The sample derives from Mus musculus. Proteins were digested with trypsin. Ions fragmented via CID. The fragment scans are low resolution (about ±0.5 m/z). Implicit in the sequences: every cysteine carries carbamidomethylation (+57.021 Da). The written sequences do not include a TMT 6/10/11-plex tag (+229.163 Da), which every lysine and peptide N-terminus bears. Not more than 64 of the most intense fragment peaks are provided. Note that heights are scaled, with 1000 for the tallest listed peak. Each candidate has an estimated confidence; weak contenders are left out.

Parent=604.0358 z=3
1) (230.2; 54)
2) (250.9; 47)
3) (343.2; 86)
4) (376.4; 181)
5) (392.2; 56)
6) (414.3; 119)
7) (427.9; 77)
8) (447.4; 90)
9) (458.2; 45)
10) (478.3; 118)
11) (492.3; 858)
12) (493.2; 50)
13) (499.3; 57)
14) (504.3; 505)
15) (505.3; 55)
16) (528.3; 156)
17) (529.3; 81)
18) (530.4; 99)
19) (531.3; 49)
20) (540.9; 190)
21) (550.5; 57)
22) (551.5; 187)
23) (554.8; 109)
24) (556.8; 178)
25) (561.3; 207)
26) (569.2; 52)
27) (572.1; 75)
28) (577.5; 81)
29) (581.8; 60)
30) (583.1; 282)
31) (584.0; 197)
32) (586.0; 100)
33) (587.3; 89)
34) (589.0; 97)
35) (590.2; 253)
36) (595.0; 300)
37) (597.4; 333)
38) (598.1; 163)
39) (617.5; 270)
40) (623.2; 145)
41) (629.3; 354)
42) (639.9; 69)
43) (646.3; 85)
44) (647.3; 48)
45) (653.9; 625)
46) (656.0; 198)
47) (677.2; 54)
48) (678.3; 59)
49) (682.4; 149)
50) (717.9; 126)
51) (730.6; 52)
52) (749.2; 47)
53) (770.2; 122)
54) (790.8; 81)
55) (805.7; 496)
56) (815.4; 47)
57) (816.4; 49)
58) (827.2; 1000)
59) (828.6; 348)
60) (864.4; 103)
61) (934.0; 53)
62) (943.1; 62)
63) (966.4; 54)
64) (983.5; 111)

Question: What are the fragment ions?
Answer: y_1 +K at 376.4, y_2 +A at 447.4, y_3 +G at 504.3, y_4 +L at 617.5, y_5 +L at 730.6, y_6 2+ +P at 414.3, b_6 2+ at 392.2, b_7 2+ +A at 427.9, b_8 +E at 983.5, b_8 2+ at 492.3, b_10 2+ +PL at 597.4, b_11 2+ +L at 653.9, b_12 2+ +G at 682.4, b_13 2+ +A at 717.9, b_9 2+ or y_9-H2O 2+ at 540.9, y_3 iso1 at 505.3

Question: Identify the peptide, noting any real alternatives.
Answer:
- ASRPAAAEPLLGAK (prob. 0.99)

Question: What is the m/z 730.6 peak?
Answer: The peak at m/z 730.6 comes from y_5, that is, the last 5 residues (LLGAK), charge 1+.

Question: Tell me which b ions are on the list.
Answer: b6, b7, b8, b10, b11, b12 and b13.